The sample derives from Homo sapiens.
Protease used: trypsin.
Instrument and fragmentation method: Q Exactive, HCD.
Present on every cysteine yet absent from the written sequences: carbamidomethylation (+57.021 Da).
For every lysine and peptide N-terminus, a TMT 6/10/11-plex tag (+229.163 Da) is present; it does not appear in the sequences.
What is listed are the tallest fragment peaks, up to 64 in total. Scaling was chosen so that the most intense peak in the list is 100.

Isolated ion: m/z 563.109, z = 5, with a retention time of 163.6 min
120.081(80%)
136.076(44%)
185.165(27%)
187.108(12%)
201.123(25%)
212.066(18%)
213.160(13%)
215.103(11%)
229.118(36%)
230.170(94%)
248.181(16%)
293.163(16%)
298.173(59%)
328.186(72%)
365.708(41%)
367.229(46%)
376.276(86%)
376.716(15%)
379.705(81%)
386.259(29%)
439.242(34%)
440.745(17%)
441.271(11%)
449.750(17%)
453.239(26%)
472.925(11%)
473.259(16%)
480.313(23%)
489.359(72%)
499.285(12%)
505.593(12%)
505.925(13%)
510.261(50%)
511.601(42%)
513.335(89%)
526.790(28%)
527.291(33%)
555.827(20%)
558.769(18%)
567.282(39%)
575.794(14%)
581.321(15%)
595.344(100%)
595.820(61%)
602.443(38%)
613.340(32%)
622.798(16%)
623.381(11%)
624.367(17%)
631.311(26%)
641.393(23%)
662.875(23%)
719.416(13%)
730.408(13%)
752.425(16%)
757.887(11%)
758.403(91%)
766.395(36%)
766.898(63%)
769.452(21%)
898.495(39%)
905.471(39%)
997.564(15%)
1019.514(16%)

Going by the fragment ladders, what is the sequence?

The uncharged mass of the precursor at m/z 563.109 (5+) is 2810.509 Da.

From a start of water plus a proton (19.018), the y ions read from the C-terminal end:
y1 376.276: +357.258 = K(+229.16)
y2 513.335: +137.059 = H
y3 641.393: +128.058 = Q
y4 769.452: +128.059 = Q
y5 898.495: +129.043 = E
y6 997.564: +99.069 = V
Mass difference, last y ion to MH+: 1813.95 = a stretch of undetermined residues

Take a proton (1.007) as the start and read the b series from the N-terminus:
b1 367.229: +366.222 = H with the terminal +229.16
b2 480.313: +113.084 = L/I
b3 595.344: +115.031 = D
b4 758.403: +163.059 = Y
b5 905.471: +147.068 = F
b6 1019.514: +114.043 = N

b 1019.514 plus y 997.564 differs from the neutral mass plus two protons by 795.45 = a stretch of undetermined residues

From these steps alone: HLDYFN<gap 795.45>VEQQHK. Mass does not tell L from I, so L stands for either.

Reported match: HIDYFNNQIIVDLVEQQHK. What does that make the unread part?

795.45 Da is NQIIVDL, whose residues add up to 795.449.
The peptide's calculated mass is 2810.512 Da.

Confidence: 99%
Assigned peaks: 595.344: b3, 230.170: intact tag, 758.403: b4, 513.335: y2, 376.276: y1, 379.705: b4^2, 120.081: immonium F, 328.186: int. IVD, 298.173: b3^2, 510.261: b6^2, 367.229: b1, 136.076: immonium Y, 905.471: b5, 898.495: y5, 567.282: b7^2, 229.118: int. ID, 613.340: y8^2, 185.165: int. IV-CO, 453.239: b5^2, 631.311: b8^2, 201.123: int. ID-CO, 662.875: y9^2, 641.393: y3, 480.313: b2, 769.452: y4, 555.827: y7^2, 558.769: b7-NH3^2, 440.745: y5-H2O^2, 624.367: y3-NH3, 449.750: y5^2, 1019.514: b6, 622.798: b8-NH3^2, 752.425: y4-NH3, 376.716: y4-NH3^2, 997.564: y6, 719.416: y10^2, 730.408: a4, 213.160: int. IV, 499.285: y6^2, 187.108: int. VD-CO, 441.271: int. IIVD, 623.381: y3-H2O, 215.103: int. VD